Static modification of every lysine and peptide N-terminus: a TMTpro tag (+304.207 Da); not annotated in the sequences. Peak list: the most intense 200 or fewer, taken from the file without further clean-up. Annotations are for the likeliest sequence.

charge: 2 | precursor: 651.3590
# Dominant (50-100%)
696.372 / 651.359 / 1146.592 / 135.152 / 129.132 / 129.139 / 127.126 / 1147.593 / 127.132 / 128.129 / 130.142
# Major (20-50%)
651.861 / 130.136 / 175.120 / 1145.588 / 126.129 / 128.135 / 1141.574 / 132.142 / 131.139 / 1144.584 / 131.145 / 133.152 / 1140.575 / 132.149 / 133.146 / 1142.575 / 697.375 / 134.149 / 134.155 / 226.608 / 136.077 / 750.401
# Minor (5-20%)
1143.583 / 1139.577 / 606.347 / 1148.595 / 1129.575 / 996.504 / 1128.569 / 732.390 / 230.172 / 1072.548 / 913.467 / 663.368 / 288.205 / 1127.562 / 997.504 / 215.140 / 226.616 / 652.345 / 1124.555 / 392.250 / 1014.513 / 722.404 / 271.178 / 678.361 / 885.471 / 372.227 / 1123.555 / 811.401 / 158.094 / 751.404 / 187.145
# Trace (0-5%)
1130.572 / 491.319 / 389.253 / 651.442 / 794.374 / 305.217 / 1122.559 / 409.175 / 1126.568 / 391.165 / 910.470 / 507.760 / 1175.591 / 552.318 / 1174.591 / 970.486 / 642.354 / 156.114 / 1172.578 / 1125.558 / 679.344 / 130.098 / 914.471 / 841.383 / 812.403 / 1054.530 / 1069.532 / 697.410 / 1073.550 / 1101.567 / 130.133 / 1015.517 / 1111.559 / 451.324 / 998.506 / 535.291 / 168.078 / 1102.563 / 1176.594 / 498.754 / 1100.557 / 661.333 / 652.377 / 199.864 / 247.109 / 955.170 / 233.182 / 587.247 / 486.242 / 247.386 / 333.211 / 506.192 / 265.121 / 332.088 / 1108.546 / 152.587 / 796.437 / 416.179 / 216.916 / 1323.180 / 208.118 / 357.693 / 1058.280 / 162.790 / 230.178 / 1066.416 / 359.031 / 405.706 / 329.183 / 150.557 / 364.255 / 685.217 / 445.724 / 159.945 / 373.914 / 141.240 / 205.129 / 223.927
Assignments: y1 +R 175.120; y2 +I 288.205; y3 +T 389.253; y4 +Y 552.318; y6 +GS 696.372; y7 +D 811.401; y8 +V 910.470; b1 +S 392.250; b2 +V 491.319; b3 +D 606.347; b4 +G 663.368; b5 +S 750.401; b6 +Y 913.467; b7 +T 1014.513; y1-NH3 158.094; y2-NH3 271.178; y3-NH3 372.227; y4-NH3 535.291; y6-H2O 678.361; y6-NH3 679.344; y7-NH3 794.374; b5-H2O 732.390; b7-H2O 996.504; a1 364.255; a5 722.404; a6 885.471; precursor-H2O^2 642.354; precursor^2 651.359; int(GSYT) 409.175; immonium Y 136.077; cleaved tag 305.217; reporter ion 126.129; reporter ion 127.126; reporter ion 127.132; reporter ion 128.129; reporter ion 128.135; reporter ion 129.132; reporter ion 129.139; reporter ion 130.133; reporter ion 130.136; reporter ion 130.142; reporter ion 131.139; reporter ion 131.145; reporter ion 132.142; reporter ion 132.149; reporter ion 133.146; reporter ion 133.152; reporter ion 134.149; reporter ion 134.155; reporter ion 135.152; precursor^2+i 651.861; y6+i 697.375; b5+i 751.404; y7+i 812.403; b6+i 914.471; b7-H2O+i 997.504; b7-H2O+2i 998.506; b7+i 1015.517
Top candidate: SVDGSYTIR [99%]
Modified residues: only the fixed ones | Formula: C50[13C]7H93N13[15N]2O19 | Calculated monoisotopic mass: 1300.6948 Da | Explained intensity: 69% | Bond coverage: 8 of 8 | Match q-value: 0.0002 | Protein's organism: Mus musculus | Order not shown by the fragments: none

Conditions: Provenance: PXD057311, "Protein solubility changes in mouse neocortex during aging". Material from Mus musculus was analysed. The study examines how protein solubility changes in mouse neocortex during aging, profiling the insoluble proteome (insolubilome) as a readout of proteostasis. Neocortex tissue fractions from mice of different ages were labelled with 18-plex TMT, pooled and fractionated, so every run contains all conditions. Proteolysis was carried out with trypsin. The measurements used Orbitrap Exploris 480 as the mass spectrometer and HCD for fragmentation.